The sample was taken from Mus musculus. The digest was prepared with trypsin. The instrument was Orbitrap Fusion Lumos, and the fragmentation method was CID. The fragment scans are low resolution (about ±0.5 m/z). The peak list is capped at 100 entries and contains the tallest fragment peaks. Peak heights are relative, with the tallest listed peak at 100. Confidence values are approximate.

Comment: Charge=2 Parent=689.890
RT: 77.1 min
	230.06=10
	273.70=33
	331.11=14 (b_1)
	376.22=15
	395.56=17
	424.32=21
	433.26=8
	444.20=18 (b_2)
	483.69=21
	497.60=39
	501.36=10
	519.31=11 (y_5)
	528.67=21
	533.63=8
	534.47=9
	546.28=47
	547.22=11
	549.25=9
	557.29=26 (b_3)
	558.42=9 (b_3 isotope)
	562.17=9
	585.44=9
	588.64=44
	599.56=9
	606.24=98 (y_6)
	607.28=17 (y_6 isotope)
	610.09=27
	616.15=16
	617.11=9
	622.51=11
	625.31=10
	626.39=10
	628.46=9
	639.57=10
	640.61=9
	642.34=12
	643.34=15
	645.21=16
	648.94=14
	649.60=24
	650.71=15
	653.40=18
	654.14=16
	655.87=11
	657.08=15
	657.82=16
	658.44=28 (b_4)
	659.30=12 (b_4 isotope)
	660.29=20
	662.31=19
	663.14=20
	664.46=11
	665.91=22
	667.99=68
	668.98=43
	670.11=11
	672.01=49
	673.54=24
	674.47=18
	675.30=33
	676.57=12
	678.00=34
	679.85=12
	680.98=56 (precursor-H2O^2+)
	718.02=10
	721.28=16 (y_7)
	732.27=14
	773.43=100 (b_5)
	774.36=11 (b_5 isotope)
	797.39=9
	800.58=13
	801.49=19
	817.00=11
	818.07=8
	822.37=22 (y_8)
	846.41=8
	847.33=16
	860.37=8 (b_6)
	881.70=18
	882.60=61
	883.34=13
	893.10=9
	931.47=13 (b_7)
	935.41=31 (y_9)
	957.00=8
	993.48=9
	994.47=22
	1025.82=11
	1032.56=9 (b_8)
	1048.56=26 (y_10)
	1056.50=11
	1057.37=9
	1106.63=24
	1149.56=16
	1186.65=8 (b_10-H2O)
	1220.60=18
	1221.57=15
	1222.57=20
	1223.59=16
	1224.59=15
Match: [TMT6plex]-TLLTDSATTAR
Estimated confidence: near certain
Monoisotopic mass: 1377.7666 Da; Bond coverage: 8 of 10; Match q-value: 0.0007; Protein: Unconventional myosin-VIIa (Myo7a, P97479); Neutral mass: 1377.765 Da